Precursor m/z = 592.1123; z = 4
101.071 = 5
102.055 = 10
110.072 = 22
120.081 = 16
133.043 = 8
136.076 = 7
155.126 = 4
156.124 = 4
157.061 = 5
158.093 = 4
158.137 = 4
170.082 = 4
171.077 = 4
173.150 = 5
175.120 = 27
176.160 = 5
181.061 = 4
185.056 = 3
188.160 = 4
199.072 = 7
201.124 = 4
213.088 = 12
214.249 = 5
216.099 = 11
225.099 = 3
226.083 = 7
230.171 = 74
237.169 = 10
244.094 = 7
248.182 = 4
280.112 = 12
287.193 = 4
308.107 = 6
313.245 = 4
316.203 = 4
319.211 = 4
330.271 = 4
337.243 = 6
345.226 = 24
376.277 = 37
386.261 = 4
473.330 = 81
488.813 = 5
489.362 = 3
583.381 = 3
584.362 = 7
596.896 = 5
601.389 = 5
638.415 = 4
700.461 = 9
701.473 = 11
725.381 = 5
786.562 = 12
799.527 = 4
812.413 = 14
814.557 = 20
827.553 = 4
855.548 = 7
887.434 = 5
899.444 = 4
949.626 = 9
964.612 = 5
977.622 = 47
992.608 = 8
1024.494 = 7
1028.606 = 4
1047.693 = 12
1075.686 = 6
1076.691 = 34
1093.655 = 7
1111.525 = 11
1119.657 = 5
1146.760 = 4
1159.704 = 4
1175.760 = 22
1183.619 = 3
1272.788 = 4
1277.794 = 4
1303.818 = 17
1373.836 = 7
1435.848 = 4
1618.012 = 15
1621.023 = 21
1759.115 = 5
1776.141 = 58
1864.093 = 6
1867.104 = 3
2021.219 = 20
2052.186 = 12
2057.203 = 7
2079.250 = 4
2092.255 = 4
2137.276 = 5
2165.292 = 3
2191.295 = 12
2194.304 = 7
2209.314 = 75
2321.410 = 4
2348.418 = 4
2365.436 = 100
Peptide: [TMT6plex]-GPNK[TMT6plex]HTLTQIK[TMT6plex]DAVR (very likely, 90%)
Modifications: a TMT 6/10/11-plex tag on the N-terminus, a TMT 6/10/11-plex tag on K4 and a TMT 6/10/11-plex tag on K11
Formula: C96[13C]12H184N27[15N]3O28
Error: -0.4 ppm
Matched intensity: 28%
Bond coverage: 9 of 14
Protein's organism: Homo sapiens
Measured neutral mass: 2364.420 Da
Order not shown by the fragments: P2-K4, T8-Q9, I10-D12
Identified fragments: 2365.44 [prec], 230.17 [tag ion], 175.12 [y1], 345.23 [y3], 110.07 [immonium H], 2021.22 [b12], 992.61 [b5], 855.55 [b4], 1093.66 [b6], 1373.84 [y10], 964.61 [a5], 101.07 [immonium Q], 2092.26 [b13], 1159.70 [y8], 2079.25 [y14], 287.19 [b1], 1435.85 [b9], 158.09 [y1-NH3], 1272.79 [y9], 827.55 [a4]

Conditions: In terms of species, the sample is from Homo sapiens. Sample details: strain: iPSC line with NKX2-1 GFP and SFTPC tdTomato reporters; material: iPSC-derived alveolar epithelial type 2 cells; genotype: doxycycline-inducible KRAS G12D in AAVS1; extract: whole proteome; tmt mix: doxycycline vs vehicle. Proteolysis: trypsin. Recorded on Q Exactive HF-X. Processing: isotope clusters collapsed and converted to charge 1; other peaks left as measured.